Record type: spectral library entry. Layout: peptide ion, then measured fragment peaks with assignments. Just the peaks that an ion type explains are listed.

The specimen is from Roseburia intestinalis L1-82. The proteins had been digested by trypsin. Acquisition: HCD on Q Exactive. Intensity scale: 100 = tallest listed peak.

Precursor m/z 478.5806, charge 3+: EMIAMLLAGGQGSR
mass=101.07, height=20 "imm Q"
mass=104.05, height=22 "imm M"
mass=129.07, height=17 "internal-AG"
mass=157.13, height=22 "internal-IA-CO"
mass=175.09, height=9 "internal-AM-CO"
mass=175.12, height=18 "y1"
mass=185.13, height=21 "internal-IA"
mass=186.09, height=12 "internal-GQ"
mass=199.18, height=16 "internal-LL-CO"
mass=203.08, height=16 "internal-AM"
mass=227.18, height=9 "internal-LL"
mass=233.10, height=11 "a2"
mass=261.09, height=14 "b2"
mass=316.17, height=24 "internal-MIA"
mass=319.17, height=30 "y3"
mass=356.16, height=21 "b3-H2O"
mass=374.17, height=13 "b3"
mass=427.20, height=39 "b4-H2O"
mass=445.21, height=19 "b4"
mass=504.25, height=20 "y5"
mass=558.24, height=9 "b5-H2O"
mass=561.27, height=100 "y6"
mass=576.25, height=10 "b5"
mass=632.31, height=91 "y7"
mass=689.34, height=10 "b6"
mass=745.39, height=20 "y8"
Reliability: 0.99

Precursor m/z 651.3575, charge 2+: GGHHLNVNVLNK
mass=110.07, height=91 "imm H"
mass=129.10, height=100 "y1-H2O"
mass=130.09, height=24 "y1-NH3"
mass=147.11, height=42 "y1"
mass=214.12, height=15 "internal-NV"
mass=224.11, height=12 "a3"
mass=234.10, height=35 "b3-H2O"
mass=243.14, height=11 "y2-H2O"
mass=244.13, height=27 "y2-NH3"
mass=251.15, height=11 "internal-HL"
mass=252.11, height=53 "b3"
mass=261.16, height=78 "y2"
mass=361.17, height=32 "a4"
mass=374.24, height=28 "y3"
mass=389.17, height=27 "b4"
mass=415.21, height=51 "b8(2+)"
mass=464.74, height=29 "b9(2+)"
mass=474.26, height=11 "a5"
mass=502.25, height=23 "b5"
mass=525.81, height=13 "y9(2+)"
mass=569.29, height=8 "b11-H2O(2+)"
mass=587.35, height=10 "y5"
mass=616.29, height=13 "b6"
mass=715.36, height=20 "b7"
mass=800.46, height=13 "y7"
mass=829.41, height=30 "b8"
mass=913.55, height=16 "y8"
mass=928.47, height=30 "b9"
mass=1041.56, height=15 "b10"
mass=1050.60, height=21 "y9"
Reliability: 0.99

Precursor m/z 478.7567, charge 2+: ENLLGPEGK
mass=70.07, height=15 "imm P"
mass=84.04, height=16 "imm E-H2O"
mass=84.08, height=12 "imm K-NH3"
mass=86.10, height=100 "imm L/I"
mass=102.06, height=14 "a1"
mass=127.09, height=6 "internal-GP-CO"
mass=129.10, height=18 "y1-H2O"
mass=130.09, height=4 "y1-NH3"
mass=147.11, height=6 "y1"
mass=155.08, height=9 "internal-GP"
mass=186.12, height=5 "y2-H2O"
mass=204.13, height=23 "y2"
mass=216.10, height=4 "a2"
mass=226.08, height=22 "b2-H2O"
mass=227.10, height=5 "internal-PE"
mass=244.09, height=24 "b2"
mass=284.12, height=7 "internal-GPE"
mass=339.17, height=13 "b3-H2O"
mass=357.18, height=7 "b3"
mass=430.23, height=14 "y4"
mass=469.24, height=5 "y5-H2O"
mass=487.25, height=57 "y5"
mass=600.34, height=21 "y6"
mass=713.42, height=6 "y7"
Reliability: 0.99

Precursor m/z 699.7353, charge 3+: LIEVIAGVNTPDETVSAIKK
mass=147.11, height=15 "y1"
mass=157.10, height=6 "internal-GV"
mass=183.11, height=12 "internal-TV-H2O"
mass=185.13, height=9 "internal-IA"
mass=185.16, height=10 "internal-VI-CO"
mass=199.18, height=100 "a2"
mass=201.12, height=21 "internal-TV"
mass=213.09, height=6 "internal-PD"
mass=213.16, height=9 "internal-VI"
mass=215.14, height=7 "internal-IE-CO"
mass=216.10, height=15 "internal-NT"
mass=227.18, height=53 "b2"
mass=228.13, height=10 "internal-AGV"
mass=229.12, height=21 "internal-EV"
mass=242.15, height=14 "internal-IAG"
mass=242.19, height=7 "internal-IK"
mass=243.13, height=15 "internal-IE"
mass=271.14, height=6 "internal-GVN"
mass=275.21, height=14 "y2"
mass=313.22, height=8 "internal-AIK"
mass=324.19, height=7 "internal-IEV-H2O"
mass=341.22, height=9 "internal-VIAG"
mass=342.20, height=20 "internal-IEV"
mass=356.22, height=34 "b3"
mass=372.19, height=6 "internal-GVNT"
mass=455.29, height=14 "b4"
mass=544.30, height=13 "y10(2+)"
mass=546.36, height=13 "y5"
mass=746.48, height=6 "y7"
mass=765.41, height=11 "y15(2+)"
mass=875.52, height=7 "y8"
mass=1087.60, height=60 "y10"
mass=1188.65, height=12 "y11"
mass=1302.69, height=18 "y12"
mass=1458.77, height=8 "y14"
Reliability: 0.99